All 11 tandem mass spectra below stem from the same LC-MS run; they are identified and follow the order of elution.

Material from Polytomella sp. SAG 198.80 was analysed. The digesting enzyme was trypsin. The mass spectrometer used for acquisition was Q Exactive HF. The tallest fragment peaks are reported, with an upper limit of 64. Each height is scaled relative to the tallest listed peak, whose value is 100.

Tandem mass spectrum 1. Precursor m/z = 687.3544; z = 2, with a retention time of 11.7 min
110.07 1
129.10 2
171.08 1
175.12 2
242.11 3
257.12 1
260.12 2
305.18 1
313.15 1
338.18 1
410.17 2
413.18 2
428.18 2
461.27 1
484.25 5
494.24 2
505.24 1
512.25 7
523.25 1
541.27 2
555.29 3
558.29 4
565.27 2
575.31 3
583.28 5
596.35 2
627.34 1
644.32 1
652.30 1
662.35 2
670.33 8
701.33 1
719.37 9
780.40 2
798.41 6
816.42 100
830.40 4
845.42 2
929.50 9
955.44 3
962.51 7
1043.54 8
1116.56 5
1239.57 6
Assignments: y3 +ASK = 305.18 | y5 +GV = 461.27 | y7 +GG = 575.31 | y8 +S = 662.35 | y9 +G = 719.37 | y10 +P = 816.42 | y11 +L = 929.50 | y12 +N = 1043.54 | b3 +STA = 260.12 | b6 +ANL = 558.29 | y1-H2O = 129.10 | y10-H2O = 798.41 | b2-H2O = 171.08 | b3-H2O = 242.11 | b4-H2O = 313.15 | b5-NH3 = 428.18 | b6-NH3 = 541.27 | internal-AAN = 257.12 | internal-PGSGGG = 413.18
Candidate: STAANLPGSGGGVASK (99%)
Mods: none
Calculated monoisotopic mass: 1372.6947 Da
Precursor mass error: -0.3 ppm
Matched intensity: 68%
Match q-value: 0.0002

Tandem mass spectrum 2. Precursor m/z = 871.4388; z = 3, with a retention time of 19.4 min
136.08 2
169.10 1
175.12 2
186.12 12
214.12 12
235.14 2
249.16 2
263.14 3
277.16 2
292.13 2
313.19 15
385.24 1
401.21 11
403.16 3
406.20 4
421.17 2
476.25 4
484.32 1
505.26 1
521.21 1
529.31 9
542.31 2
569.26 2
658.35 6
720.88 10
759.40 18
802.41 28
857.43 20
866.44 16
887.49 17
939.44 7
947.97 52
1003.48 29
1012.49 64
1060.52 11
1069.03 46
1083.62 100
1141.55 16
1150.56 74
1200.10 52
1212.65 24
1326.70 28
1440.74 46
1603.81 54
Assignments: y1 +R = 175.12 | y3 +PE = 401.21 | y4 +K = 529.31 | y5 +E = 658.35 | y6 +T = 759.40 | y7 +K = 887.49 | y9 +PV = 1083.62 | y9 2+ = 542.31 | y10 +E = 1212.65 | y11 +N = 1326.70 | y12 +N = 1440.74 | y12 2+ = 720.88 | y13 +Y = 1603.81 | y13 2+ = 802.41 | y14 2+ +Q = 866.44 | y15 2+ +Y = 947.97 | y16 2+ +E = 1012.49 | y17 2+ +I = 1069.03 | y18 2+ +Y = 1150.56 | y19 2+ +V = 1200.10 | b2 +NV = 214.12 | b3 +V = 313.19 | b4 +Y = 476.25 | y14-H2O 2+ = 857.43 | y16-H2O 2+ = 1003.48 | y17-NH3 2+ = 1060.52 | a2 = 186.12 | internal-VY-CO = 235.14 | internal-YI-CO = 249.16 | internal-VY = 263.14 | internal-YI = 277.16 | internal-YQ = 292.13 | internal-EYQ-H2O = 403.16 | internal-YIE = 406.20 | internal-EYQ = 421.17 | internal-VYIE = 505.26 | internal-YIEY = 569.26 | Y immonium = 136.08
Candidate: NVVYIEYQYNNEPVKTEKPER (99%)
Mods: none
Calculated monoisotopic mass: 2611.2918 Da
Precursor mass error: +1.0 ppm
Matched intensity: 97%
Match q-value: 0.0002

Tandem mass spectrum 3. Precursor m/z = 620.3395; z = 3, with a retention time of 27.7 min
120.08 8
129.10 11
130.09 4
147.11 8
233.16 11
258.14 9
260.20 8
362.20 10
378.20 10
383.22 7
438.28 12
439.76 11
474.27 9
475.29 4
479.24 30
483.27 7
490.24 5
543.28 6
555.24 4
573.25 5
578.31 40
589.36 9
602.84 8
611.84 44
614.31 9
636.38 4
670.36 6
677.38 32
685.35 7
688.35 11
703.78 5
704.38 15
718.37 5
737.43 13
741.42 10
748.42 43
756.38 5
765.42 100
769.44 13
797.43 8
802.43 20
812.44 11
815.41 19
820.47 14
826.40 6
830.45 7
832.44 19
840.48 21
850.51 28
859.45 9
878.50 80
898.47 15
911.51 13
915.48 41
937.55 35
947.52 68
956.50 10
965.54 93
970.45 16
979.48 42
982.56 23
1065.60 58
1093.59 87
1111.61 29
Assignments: y1 +K = 147.11 | y4 +GSS = 378.20 | y5 +T = 479.24 | y6 +V = 578.31 | y7 +V = 677.38 | y8 +A = 748.42 | y15 2+ = 688.35 | b6 = 670.36 | b7 +V = 769.44 | b8 +A = 840.48 | b9 +A = 911.51 | b10 +A = 982.56 | b11 +E = 1111.61 | b15 2+ = 741.42 | y1-H2O = 129.10 | y1-NH3 = 130.09 | y9-H2O = 859.45 | b10-NH3 = 965.54 | b10-NH3 2+ = 483.27 | b11-H2O = 1093.59 | internal-VTG = 258.14
Candidate: LIKEEGVAAAEAVVTGSSK (99%)
Mods: none
Calculated monoisotopic mass: 1858.0048 Da
Precursor mass error: -4.3 ppm
Matched intensity: 38%
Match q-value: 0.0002

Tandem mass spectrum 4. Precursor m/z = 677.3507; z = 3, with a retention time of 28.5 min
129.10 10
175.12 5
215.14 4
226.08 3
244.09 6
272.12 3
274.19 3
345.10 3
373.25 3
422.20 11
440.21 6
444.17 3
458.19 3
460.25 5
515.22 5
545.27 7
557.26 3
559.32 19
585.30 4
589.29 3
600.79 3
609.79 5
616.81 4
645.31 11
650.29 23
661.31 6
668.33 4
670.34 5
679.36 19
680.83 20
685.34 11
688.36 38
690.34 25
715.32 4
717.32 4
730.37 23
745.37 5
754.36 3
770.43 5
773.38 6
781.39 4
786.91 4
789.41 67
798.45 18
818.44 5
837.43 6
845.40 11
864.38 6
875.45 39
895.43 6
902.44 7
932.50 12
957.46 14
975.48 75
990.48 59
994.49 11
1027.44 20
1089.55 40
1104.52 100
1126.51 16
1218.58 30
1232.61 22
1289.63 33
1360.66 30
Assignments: y1 +R = 175.12 | y2 +V = 274.19 | y4 +GE = 460.25 | y5 +E = 589.29 | y6 +T = 690.34 | y7 +K = 818.44 | y8 +G = 875.45 | y9 +D = 990.48 | y10 +V = 1089.55 | y10 2+ = 545.27 | y11 +E = 1218.58 | y11 2+ = 609.79 | y12 +A = 1289.63 | y12 2+ = 645.31 | y13 +A = 1360.66 | y13 2+ = 680.83 | y14 2+ +V = 730.37 | y15 2+ +L = 786.91 | y16 2+ +T = 837.43 | b2 +EN = 244.09 | y11-H2O 2+ = 600.79 | b2-H2O = 226.08 | b4-H2O = 440.21 | internal-AAE = 272.12
Candidate: ENLTLVAAEVDGKTEGEVR (99%)
Mods: none
Calculated monoisotopic mass: 2029.0328 Da
Precursor mass error: -1.2 ppm
Matched intensity: 39%
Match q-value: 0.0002

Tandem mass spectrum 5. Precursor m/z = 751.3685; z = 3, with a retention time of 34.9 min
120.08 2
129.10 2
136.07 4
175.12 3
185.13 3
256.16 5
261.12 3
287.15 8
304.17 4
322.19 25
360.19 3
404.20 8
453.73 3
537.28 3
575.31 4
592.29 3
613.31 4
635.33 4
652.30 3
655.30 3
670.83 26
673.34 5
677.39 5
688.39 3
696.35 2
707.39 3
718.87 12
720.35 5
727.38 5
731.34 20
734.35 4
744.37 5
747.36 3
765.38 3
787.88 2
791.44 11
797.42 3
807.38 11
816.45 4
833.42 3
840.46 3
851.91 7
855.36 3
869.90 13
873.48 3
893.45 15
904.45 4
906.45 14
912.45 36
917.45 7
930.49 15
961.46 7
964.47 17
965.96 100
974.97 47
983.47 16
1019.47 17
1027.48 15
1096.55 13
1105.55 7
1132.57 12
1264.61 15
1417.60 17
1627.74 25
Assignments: y1 +R = 175.12 | y2 +F = 322.19 | y6 = 791.44 | y7 +D = 906.45 | y7 2+ = 453.73 | y9 2+ +RY = 613.31 | y10 2+ +D = 670.83 | y14 2+ = 869.90 | y16 2+ +PI = 974.97 | b2 +FR = 304.17 | b7 = 797.42 | b8 +D = 912.45 | b9 +D = 1027.48 | b10 2+ +R = 592.29 | b12 2+ +YD = 731.34 | b13 2+ +L = 787.88 | b14 2+ +Q = 851.91 | b16 2+ +ID = 965.96 | b2-NH3 = 287.15 | F immonium = 120.08 | Y immonium = 136.07
Candidate: FRPIPGEDDRYDLQIDFR (99%)
Mods: none
Calculated monoisotopic mass: 2251.1022 Da
Precursor mass error: -8.2 ppm
Matched intensity: 53%
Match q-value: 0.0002

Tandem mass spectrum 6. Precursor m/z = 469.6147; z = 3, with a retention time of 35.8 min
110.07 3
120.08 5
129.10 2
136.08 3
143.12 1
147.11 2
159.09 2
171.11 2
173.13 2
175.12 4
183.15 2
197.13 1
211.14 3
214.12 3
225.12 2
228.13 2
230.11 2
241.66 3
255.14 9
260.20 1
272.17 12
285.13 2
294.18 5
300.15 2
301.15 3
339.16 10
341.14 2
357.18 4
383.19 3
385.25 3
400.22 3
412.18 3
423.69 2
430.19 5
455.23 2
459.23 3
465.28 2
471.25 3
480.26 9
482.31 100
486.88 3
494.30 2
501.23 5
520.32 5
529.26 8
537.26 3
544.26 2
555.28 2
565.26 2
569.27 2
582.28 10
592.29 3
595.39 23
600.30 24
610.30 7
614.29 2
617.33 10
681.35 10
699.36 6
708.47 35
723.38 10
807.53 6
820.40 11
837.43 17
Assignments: y1 +R = 175.12 | y2 +P = 272.17 | y3 +I = 385.25 | y4 +P = 482.31 | y4 2+ = 241.66 | y5 +I = 595.39 | y6 +I = 708.47 | y7 +V = 807.53 | b2 +VA = 171.11 | b3 +E = 300.15 | b5 +TQ = 529.26 | b6 +A = 600.30 | b7 +V = 699.36 | y2-NH3 = 255.14 | y4-NH3 = 465.28 | b4-H2O = 383.19 | b6-H2O = 582.28 | b7-H2O = 681.35 | a2 = 143.12 | internal-IP-CO = 183.15 | internal-IP = 211.14 | internal-TQ = 230.11 | internal-TQA = 301.15 | internal-TQAV = 400.22
Candidate: VAETQAVIIPIPR (99%)
Mods: none
Calculated monoisotopic mass: 1405.8293 Da
Precursor mass error: -5.0 ppm
Matched intensity: 63%
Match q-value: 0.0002

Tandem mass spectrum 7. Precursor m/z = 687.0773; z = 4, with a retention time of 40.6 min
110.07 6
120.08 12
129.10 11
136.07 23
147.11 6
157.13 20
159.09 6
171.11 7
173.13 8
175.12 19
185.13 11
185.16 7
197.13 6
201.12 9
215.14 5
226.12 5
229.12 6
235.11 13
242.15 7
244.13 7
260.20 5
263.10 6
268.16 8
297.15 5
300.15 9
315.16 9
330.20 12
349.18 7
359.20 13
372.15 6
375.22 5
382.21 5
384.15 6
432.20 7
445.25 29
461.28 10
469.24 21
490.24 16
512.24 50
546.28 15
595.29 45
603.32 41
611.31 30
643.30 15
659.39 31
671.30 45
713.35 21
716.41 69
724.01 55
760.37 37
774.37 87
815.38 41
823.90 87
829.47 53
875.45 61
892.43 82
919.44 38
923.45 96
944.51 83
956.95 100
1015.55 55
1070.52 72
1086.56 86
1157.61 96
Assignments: y1 +R = 175.12 | y6 = 659.39 | y6 2+ = 330.20 | y8 2+ +YD = 469.24 | y10 2+ +HD = 595.29 | y13 2+ +MQV = 774.37 | y14 2+ +V = 823.90 | y15 2+ +H = 892.43 | y16 2+ +E = 956.95 | y19 3+ +SGI = 724.01 | b2 +AL = 185.13 | b3 +D = 300.15 | b8-H2O = 815.38 | a2 = 157.13 | H immonium = 110.07 | F immonium = 120.08 | Y immonium = 136.07
Candidate: ALDFESGIEHVMQVHDYDGASLRR (90%)
Mods: none
Calculated monoisotopic mass: 2744.2977 Da
Precursor mass error: -6.4 ppm
Matched intensity: 35%
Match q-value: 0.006

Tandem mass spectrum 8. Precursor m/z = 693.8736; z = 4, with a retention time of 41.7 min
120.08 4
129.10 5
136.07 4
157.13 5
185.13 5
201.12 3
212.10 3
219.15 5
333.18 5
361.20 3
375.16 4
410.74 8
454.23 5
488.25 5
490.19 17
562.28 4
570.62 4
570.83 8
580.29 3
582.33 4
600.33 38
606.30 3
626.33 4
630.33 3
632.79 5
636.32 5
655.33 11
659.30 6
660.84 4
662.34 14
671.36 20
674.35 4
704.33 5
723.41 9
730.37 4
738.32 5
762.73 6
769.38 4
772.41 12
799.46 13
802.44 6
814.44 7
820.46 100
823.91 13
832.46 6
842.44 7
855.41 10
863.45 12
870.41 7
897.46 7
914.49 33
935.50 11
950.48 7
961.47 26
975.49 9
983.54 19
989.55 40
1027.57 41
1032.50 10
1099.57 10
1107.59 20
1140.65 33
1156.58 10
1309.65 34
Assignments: y3 +ADK = 333.18 | y6 +PGI = 600.33 | y7 +A = 671.36 | y8 +K = 799.46 | y9 +D = 914.49 | y10 +L = 1027.57 | y11 +L = 1140.65 | y11 2+ = 570.83 | y16 2+ = 814.44 | y25 3+ = 863.45 | b2 +LA = 185.13 | b5 +VGM[+15.9949] = 488.25 | b9 = 975.49 | y1-H2O = 129.10 | y6-H2O = 582.33 | y9-NH3 = 897.46 | b8-H2O = 842.44 | a2 = 157.13 | internal-PGIAD = 454.23 | F immonium = 120.08
Candidate: LAVGM[+15.9949]PFKDVATSDAILLDKAPGIADK (90%)
Mods: oxidation on M5
Calculated monoisotopic mass: 2771.4779 Da
Precursor mass error: -4.5 ppm
Matched intensity: 35%
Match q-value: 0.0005
Probable co-eluting peptide: VFSLDPIPNYDPPTLAGHK [z=3] - b5 = 562.28 | y7 = 723.41 | b7 = 772.41 | y8 = 820.46 | y12 = 1309.65

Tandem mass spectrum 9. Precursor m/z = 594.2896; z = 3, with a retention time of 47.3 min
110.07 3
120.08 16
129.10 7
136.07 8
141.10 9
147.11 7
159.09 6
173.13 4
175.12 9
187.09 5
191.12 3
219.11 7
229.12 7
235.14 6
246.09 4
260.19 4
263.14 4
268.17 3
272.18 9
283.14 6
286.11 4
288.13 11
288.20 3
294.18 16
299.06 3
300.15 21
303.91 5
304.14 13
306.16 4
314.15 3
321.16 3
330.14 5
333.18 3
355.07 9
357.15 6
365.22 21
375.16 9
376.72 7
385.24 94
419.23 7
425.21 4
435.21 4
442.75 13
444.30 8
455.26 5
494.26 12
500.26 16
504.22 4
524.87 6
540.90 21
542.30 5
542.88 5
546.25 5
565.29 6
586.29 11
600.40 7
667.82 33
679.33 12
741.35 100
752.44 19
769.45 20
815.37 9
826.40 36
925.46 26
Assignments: y1 +R = 175.12 | y2 +L = 288.20 | y3 +R = 444.30 | y6 2+ +PLD = 385.24 | y7 2+ +D = 442.75 | y8 2+ +D = 500.26 | y10 2+ +GD = 586.29 | y11 2+ +Y = 667.82 | y12 2+ +F = 741.35 | y4-NH3 = 542.30 | y6-NH3 = 752.44 | y6-NH3 2+ = 376.72 | a2 = 272.18 | internal-LD = 229.12 | F immonium = 120.08 | Y immonium = 136.07 | W immonium = 159.09
Candidate: IWFYGDDDPLDRLR (99%)
Mods: none
Calculated monoisotopic mass: 1779.8580 Da
Precursor mass error: -6.2 ppm
Matched intensity: 48%
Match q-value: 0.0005

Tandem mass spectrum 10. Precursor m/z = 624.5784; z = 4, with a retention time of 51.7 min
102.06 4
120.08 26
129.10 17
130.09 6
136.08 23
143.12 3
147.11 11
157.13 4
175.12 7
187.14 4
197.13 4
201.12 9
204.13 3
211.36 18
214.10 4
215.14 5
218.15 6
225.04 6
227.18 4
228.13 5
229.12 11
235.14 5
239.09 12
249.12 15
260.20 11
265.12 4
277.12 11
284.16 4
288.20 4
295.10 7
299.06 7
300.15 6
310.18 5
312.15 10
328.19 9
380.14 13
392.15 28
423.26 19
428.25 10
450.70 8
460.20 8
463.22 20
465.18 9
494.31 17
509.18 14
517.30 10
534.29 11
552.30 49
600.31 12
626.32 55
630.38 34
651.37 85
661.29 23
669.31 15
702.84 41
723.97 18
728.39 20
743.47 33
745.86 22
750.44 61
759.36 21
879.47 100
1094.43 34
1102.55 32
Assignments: y1 +K = 147.11 | y2 +L = 260.20 | y3 +Y = 423.26 | y4 +E = 552.30 | y5 +V = 651.37 | y6 +V = 750.44 | y7 +E = 879.47 | y17 3+ = 626.32 | b2 +FE = 277.12 | b13 2+ = 702.84 | y1-H2O = 129.10 | y1-NH3 = 130.09 | y4-H2O = 534.29 | a2 = 249.12 | internal-VE-CO = 201.12 | internal-VE = 229.12 | internal-GEL = 300.15 | internal-VEV-H2O = 310.18 | internal-VEV = 328.19 | internal-KGEL = 428.25 | E immonium = 102.06 | F immonium = 120.08 | Y immonium = 136.08
Candidate: FEDVKGVDEAKGELVEVVEYLK (90%)
Mods: none
Calculated monoisotopic mass: 2494.2843 Da
Precursor mass error: +0.1 ppm
Matched intensity: 53%
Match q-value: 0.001

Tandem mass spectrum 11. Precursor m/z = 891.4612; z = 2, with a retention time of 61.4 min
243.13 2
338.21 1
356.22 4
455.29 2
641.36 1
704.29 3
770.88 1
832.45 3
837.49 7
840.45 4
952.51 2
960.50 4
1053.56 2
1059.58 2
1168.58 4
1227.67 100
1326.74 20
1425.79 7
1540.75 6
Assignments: y5 = 641.36 | y7 +PV = 837.49 | y8 +D = 952.51 | y9 +T = 1053.56 | y10 +D = 1168.58 | y14 = 1540.75 | y14 2+ = 770.88
Candidate: QLPAGFDTDPVSFLFK (90%)
Mods: none
Calculated monoisotopic mass: 1780.9036 Da
Precursor mass error: +2.4 ppm
Matched intensity: 13%
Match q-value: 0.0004